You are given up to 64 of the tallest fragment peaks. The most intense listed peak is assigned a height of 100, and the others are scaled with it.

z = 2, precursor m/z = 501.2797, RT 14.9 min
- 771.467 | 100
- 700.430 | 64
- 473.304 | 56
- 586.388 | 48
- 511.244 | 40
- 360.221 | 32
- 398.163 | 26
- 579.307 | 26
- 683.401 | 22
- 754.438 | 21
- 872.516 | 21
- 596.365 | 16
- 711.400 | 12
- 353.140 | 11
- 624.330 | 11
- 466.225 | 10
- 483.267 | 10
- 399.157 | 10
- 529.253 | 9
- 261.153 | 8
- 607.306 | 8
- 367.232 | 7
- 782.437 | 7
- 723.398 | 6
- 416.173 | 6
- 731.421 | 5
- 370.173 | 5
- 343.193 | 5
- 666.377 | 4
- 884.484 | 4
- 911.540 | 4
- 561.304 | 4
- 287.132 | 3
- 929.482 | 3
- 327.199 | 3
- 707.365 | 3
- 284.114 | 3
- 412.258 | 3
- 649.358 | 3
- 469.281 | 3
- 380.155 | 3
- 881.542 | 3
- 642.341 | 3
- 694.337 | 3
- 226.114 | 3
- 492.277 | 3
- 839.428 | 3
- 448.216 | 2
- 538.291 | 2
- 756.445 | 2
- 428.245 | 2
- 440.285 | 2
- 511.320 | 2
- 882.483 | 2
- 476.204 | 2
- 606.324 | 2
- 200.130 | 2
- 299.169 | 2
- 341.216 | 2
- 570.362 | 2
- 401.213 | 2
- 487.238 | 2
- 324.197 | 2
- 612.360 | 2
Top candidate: ETANLIVNK
P(correct): 99%
Formula: C43H76N12O15; Mass error: -10.4 ppm; Matched intensity: 71%; Backbone bonds with an ion: 7 of 8; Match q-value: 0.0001; Precursor neutral mass: 1000.545 Da
Fragment assignments:
| m/z | ion |
|---|---|
| 261.153 | y2 |
| 360.221 | y3 |
| 473.304 | y4 |
| 586.388 | y5 |
| 700.430 | y6 |
| 771.467 | y7 |
| 872.516 | y8 |
| 416.173 | b4 |
| 529.253 | b5 |
| 642.341 | b6 |
| 343.193 | y3-NH3 |
| 683.401 | y6-NH3 |
| 754.438 | y7-NH3 |
| 428.245 | y8-NH3^2+ |
| 398.163 | b4-H2O |
| 511.244 | b5-H2O |
| 624.330 | b6-H2O |
| 723.398 | b7-H2O |
| 492.277 | precursor-H2O^2+ |
| 287.132 | int. TAN |
| 299.169 | int. ANL |
| 327.199 | int. IVN |
| 341.216 | int. NLI |
| 440.285 | int. NLIV |

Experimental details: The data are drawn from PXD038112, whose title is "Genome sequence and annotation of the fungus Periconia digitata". This one is from Periconia digitata. Enzyme used for proteolysis: trypsin. The mass spectrometer was timsTOF Pro.